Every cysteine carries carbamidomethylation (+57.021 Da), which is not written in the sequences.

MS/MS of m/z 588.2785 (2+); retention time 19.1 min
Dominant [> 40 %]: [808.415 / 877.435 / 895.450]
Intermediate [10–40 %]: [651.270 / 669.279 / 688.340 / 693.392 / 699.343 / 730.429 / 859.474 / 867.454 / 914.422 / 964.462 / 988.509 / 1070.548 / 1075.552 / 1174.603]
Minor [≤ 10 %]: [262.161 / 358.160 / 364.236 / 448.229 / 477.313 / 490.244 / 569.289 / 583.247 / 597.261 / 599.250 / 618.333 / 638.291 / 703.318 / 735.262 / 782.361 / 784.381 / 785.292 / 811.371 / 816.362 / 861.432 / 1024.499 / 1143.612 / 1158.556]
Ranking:
  IIHLTDDSFD [0.98]
Modifications: none
Monoisotopic mass: 1174.5506 Da
Mass error: -6.9 ppm
Share of listed intensity explained: 43%
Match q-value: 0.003
Termini: one end was not made by the enzyme
Ion assignments: b3 (364.24), b8^2+ (448.23), b4 (477.31), b6 (693.39), b7 (808.42), a8 (867.45), b8-H2O (877.44), b8 (895.45), b9-H2O (1024.50)

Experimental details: Digestion: trypsin. The data come from timsTOF Pro.